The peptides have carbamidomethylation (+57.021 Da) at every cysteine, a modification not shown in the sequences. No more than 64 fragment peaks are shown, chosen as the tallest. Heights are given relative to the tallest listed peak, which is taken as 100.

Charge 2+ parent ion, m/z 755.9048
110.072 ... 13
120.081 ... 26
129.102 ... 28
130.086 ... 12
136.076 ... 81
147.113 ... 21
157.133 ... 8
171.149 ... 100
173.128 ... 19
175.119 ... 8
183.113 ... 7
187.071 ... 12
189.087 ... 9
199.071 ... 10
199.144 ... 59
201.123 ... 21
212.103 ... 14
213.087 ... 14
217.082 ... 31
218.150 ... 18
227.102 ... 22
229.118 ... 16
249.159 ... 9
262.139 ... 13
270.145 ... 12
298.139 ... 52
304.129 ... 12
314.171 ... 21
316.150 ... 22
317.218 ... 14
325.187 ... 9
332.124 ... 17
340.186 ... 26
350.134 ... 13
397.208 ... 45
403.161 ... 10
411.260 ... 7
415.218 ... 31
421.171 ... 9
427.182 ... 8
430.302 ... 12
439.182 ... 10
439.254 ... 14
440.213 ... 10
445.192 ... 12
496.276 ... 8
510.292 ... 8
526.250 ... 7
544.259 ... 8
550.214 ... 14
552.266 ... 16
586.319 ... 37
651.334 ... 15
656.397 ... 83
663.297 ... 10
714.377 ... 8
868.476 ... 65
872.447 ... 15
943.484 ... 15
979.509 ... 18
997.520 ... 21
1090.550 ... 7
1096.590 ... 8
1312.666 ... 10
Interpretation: VVDTVEPDPELAVK
Confidence: 98%
Mods: none; Calculated mass: 1509.7926 Da; Intensity explained: 65%; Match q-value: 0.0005; Order not shown by the fragments: P7-D8, P9-E10, A12-V13
Fragment ions:
| m/z | ion |
|---|---|
| 171.149 | a2 |
| 656.397 | y6 |
| 868.476 | y8 |
| 199.144 | b2 |
| 298.139 | int(VDT-18) |
| 397.208 | b4-18 |
| 415.218 | b4 |
| 217.082 | int(DT) |
| 129.102 | y1-18 |
| 340.186 | int(PEL) |
| 227.102 | int(EP) |
| 316.150 | int(VDT) |
| 147.113 | y1 |
| 201.123 | int(TV) |
| 314.171 | b3 |
| 997.520 | y9 |
| 173.128 | int(TV-28) |
| 979.509 | y9-18 |
| 229.118 | int(VE) |
| 552.266 | int(PDPEL) |
| 317.218 | y3 |
| 213.087 | int(PD) |
| 430.302 | y4 |
| 445.192 | int(DTVE) |
| 130.086 | y1-17 |
| 1312.666 | y12 |
| 439.182 | int(EPDP) |
| 199.071 | int(DT-18) |
| 189.087 | int(DT-28) |
| 1096.590 | y10 |
| 496.276 | b5-18 |
| 510.292 | int(PELAV) |
| 183.113 | int(TV-18) |

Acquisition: Peptides were produced with trypsin as the protease. Note that the data were acquired on Q Exactive with HCD fragmentation.